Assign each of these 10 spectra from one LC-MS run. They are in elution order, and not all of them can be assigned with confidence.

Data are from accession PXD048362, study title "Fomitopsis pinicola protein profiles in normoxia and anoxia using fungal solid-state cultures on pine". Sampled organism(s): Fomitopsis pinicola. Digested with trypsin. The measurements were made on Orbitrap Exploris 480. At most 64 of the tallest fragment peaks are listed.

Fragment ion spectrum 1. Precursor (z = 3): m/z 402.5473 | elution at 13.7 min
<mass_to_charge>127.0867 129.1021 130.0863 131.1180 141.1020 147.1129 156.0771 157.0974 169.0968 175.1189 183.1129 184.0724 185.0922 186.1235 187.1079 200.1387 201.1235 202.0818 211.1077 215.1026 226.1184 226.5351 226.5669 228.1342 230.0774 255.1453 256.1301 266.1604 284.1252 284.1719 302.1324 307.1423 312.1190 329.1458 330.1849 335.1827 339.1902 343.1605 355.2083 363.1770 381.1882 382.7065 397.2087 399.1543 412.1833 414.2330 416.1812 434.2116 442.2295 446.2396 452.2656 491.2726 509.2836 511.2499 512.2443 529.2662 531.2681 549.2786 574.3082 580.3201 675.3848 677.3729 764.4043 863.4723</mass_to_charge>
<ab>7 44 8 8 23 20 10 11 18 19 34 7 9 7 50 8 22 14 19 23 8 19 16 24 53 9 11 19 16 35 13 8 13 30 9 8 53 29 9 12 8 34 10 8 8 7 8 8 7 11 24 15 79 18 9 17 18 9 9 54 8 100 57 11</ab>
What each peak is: 129.1021 y1-H2O+, 130.0863 y1-NH3+, 141.1020 internal PA-CO, 147.1129 y1+, 157.0974 internal SP-CO, 169.0968 internal PA, 185.0922 internal SP, 187.1079 internal VS, 200.1387 a2+, 202.0818 internal ND-CO, 211.1077 b2-NH3+, 215.1026 internal DV, 226.1184 internal PAG, 228.1342 b2+, 230.0774 internal ND, 255.1453 y5++, 256.1301 internal SPA, 266.1604 y2-H2O+, 284.1252 internal DVS-H2O, 284.1719 y2+, 302.1324 internal DVS, 329.1458 internal NDV, 339.1902 y7++, 343.1605 b3+, 355.2083 y3+, 363.1770 internal GPAH, 382.7065 y8++, 414.2330 a4+, 442.2295 b4+, 452.2656 y4+, 509.2836 y5+, 511.2499 b5-H2O+, 529.2662 b5+, 531.2681 internal PAGPAH, 580.3201 y6+, 677.3729 y7+, 764.4043 y8+, 863.4723 y9+
Proposed peptide: LNDVSPAGPAHK - 0.99
Precursor error: +0.0 ppm
Bonds covered: 10 of 11
Protein match: Voltage-dependent ion-selective channel (FOMPIDRAFT_1024988, S8DWK0)

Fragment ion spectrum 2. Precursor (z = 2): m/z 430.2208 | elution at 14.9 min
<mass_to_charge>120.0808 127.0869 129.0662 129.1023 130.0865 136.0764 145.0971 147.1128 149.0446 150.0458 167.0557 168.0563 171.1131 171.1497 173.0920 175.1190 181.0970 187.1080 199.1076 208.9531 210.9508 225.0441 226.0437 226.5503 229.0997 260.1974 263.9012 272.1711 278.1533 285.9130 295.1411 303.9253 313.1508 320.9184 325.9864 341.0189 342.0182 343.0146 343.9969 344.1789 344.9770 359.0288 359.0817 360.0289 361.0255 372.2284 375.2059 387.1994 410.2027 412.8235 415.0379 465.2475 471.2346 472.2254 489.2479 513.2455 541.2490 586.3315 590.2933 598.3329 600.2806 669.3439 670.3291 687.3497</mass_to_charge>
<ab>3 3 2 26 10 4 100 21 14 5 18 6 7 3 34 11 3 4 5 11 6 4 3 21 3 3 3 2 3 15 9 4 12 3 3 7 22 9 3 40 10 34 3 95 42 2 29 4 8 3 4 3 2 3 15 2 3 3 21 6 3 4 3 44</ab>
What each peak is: 129.1023 y1-H2O+, 130.0865 y1-NH3+, 145.0971 a2+, 147.1128 y1+, 171.1131 internal PT-CO, 173.0920 b2+, 181.0970 internal PT-H2O, 199.1076 internal PT, 229.0997 internal PM, 278.1533 y2+, 295.1411 internal PTN-H2O, 313.1508 internal PTN, 344.1789 y6++, 375.2059 y3+, 410.2027 internal PTNP, 471.2346 y4-H2O+, 472.2254 y4-NH3+, 489.2479 y4+, 590.2933 y5+, 669.3439 y6-H2O+, 670.3291 y6-NH3+, 687.3497 y6+
Proposed peptide: TAPTNPMK - 0.99
Precursor error: +0.1 ppm
Bonds covered: 6 of 7

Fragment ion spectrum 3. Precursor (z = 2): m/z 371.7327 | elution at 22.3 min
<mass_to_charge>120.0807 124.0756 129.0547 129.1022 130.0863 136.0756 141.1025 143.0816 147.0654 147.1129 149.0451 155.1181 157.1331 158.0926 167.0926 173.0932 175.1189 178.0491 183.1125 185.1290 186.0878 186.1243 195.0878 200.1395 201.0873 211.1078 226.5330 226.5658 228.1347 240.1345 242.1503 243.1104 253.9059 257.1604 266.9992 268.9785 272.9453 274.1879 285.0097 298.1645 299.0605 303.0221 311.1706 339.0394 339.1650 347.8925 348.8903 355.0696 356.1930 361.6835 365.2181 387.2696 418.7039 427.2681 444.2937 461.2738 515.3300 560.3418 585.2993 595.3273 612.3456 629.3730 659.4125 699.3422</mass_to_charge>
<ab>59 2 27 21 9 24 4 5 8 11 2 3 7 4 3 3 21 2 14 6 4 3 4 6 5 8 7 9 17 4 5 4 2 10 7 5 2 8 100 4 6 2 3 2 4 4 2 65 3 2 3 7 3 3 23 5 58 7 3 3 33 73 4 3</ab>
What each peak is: 158.0926 y1-NH3+, 175.1189 y1+, 200.1395 a2+, 211.1078 b2-NH3+, 228.1347 b2+, 242.1503 internal AGL, 257.1604 y2-NH3+, 274.1879 y2+, 339.1650 b4-NH3+, 356.1930 b4+, 387.2696 y3+, 427.2681 y4-NH3+, 444.2937 y4+, 515.3300 y5+
Proposed peptide: VQAGLVR - 0.98
Precursor error: +1.5 ppm
Bonds covered: 5 of 6
Protein match: K Homology domain-containing protein (DAEQUDRAFT_707779, A0A165RPD2)

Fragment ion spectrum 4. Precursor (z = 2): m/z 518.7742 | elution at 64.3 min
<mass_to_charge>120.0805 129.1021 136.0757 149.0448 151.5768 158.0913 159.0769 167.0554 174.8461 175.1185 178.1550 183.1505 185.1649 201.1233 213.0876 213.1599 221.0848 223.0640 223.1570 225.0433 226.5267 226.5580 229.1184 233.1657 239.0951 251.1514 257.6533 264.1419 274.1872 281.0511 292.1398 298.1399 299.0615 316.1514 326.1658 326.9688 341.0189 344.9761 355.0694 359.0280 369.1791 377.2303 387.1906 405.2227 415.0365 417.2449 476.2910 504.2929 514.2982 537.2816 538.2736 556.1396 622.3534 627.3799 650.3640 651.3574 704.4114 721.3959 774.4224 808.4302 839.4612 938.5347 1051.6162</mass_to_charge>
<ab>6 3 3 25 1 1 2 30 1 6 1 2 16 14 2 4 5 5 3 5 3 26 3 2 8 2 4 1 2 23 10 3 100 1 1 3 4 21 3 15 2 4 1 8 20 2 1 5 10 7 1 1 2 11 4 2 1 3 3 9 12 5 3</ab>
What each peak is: 120.0805 F immonium, 158.0913 y1-NH3+, 175.1185 y1+, 201.1233 a2+, 229.1184 b2+, 298.1399 b3-H2O+, 316.1514 b3+, 369.1791 b4-H2O+, 387.1906 b4+, 537.2816 y5+, 650.3640 y6+, 721.3959 y7+, 808.4302 y8+
Proposed peptide: DLSAIGFGTR - 0.90
Precursor error: -1.0 ppm
Bonds covered: 5 of 9
Probably mixed in: VLPGHIVPDIPLER/3 at m/z 518.97, with 213.1599 b2+, 417.2449 y3+, 504.2929 b5+, 514.2982 y4+, 627.3799 y5+, 839.4612 y7+, 938.5347 y8+, 1051.6162 y9+

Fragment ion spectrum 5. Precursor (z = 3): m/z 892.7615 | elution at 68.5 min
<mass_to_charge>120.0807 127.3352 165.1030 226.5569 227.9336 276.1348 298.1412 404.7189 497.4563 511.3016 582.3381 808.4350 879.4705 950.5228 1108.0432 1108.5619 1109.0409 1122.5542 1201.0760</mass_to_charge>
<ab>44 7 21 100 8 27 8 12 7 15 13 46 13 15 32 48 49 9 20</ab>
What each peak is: 120.0807 F immonium, 276.1348 b2+, 298.1412 internal PEA, 404.7189 y8++, 511.3016 y5+, 582.3381 y6+, 808.4350 y8+, 879.4705 y9+, 1108.0432 y21++, 1201.0760 y23++
Proposed peptide: FQADPEAFEREYTAAAAPEAPAAPR - 0.90
Precursor error: +0.4 ppm
Bonds covered: 6 of 24
Protein match: Eukaryotic translation initiation factor 3 subunit C (NIP1, S8FND6)

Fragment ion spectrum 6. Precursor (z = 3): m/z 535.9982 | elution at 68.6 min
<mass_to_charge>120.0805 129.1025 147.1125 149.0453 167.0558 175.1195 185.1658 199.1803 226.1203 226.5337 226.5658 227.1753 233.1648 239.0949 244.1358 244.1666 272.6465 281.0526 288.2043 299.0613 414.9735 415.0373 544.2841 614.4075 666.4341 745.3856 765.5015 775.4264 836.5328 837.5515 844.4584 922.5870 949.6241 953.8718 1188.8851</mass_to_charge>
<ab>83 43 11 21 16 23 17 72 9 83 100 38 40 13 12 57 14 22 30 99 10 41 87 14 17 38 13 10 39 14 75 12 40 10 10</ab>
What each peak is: 175.1195 y1+, 272.6465 y5++, 544.2841 y5+, 666.4341 b6+, 765.5015 b7+, 836.5328 b8+, 949.6241 b9+
Proposed peptide: SLRPLVVALIPGQSR - 0.90
Precursor error: +0.1 ppm
Bonds covered: 6 of 14

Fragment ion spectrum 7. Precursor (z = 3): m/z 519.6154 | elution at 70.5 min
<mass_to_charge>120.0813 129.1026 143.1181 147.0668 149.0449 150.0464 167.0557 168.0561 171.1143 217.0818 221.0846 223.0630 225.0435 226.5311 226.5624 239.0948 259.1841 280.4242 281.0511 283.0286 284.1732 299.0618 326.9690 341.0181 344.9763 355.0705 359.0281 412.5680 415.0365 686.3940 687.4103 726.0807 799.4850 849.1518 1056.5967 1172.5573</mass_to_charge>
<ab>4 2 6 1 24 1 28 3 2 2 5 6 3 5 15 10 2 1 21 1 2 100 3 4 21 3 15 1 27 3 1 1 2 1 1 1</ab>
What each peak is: 120.0813 F immonium, 129.1026 y1-H2O+, 143.1181 a2+, 171.1143 b2+, 284.1732 y2+, 686.3940 y6+, 799.4850 y7+
Proposed peptide: GLLTDEELGFVVHK - 0.90
Precursor error: -0.2 ppm
Bonds covered: 4 of 13
Protein match: MMS19 nucleotide excision repair protein (FOMPIDRAFT_1142982, S8EEL9)

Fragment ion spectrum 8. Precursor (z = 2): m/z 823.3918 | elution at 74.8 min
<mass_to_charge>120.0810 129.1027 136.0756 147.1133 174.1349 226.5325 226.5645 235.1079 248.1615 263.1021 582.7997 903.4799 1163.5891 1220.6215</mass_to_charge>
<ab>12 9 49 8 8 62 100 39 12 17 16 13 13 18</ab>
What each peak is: 120.0810 F immonium, 129.1027 y1-H2O+, 136.0756 Y immonium, 147.1133 y1+, 235.1079 a2+, 248.1615 y2+, 263.1021 b2+, 903.4799 y8+, 1163.5891 y10+, 1220.6215 y11+
Proposed peptide: DFYGPYDAQELVTK - 0.90
Precursor error: +1.2 ppm
Bonds covered: 6 of 13

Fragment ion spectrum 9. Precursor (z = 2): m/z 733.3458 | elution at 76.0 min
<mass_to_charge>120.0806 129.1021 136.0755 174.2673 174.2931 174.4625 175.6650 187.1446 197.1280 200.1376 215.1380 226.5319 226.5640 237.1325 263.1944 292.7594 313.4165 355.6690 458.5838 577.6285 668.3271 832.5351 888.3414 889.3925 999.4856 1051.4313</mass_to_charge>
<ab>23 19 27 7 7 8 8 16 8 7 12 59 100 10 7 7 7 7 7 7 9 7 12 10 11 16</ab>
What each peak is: 136.0755 Y immonium, 197.1280 y2-H2O+, 215.1380 y2+, 1051.4313 b8+
Proposed peptide: KDEEWAEYVTVP - 0.60 or something else - 0.40

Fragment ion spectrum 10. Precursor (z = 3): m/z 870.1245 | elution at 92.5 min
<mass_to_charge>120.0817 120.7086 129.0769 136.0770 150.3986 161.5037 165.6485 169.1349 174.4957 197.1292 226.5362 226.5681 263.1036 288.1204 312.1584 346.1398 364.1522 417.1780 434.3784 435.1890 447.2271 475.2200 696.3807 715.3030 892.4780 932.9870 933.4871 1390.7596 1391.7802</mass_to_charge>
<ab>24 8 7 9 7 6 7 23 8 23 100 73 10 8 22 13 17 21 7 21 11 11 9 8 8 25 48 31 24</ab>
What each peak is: 120.0817 F immonium, 136.0770 Y immonium, 263.1036 b2+, 288.1204 internal DTA, 312.1584 internal PVD, 346.1398 b3-H2O+, 364.1522 b3+, 417.1780 b4-H2O+, 435.1890 b4+, 475.2200 internal PVDY, 932.9870 y17++, 933.4871 y17++ isotope, 1390.7596 y13+
Proposed peptide: FDTAIPVPVDYPTTDLEGLKAFAK - 0.60 or something else - 0.40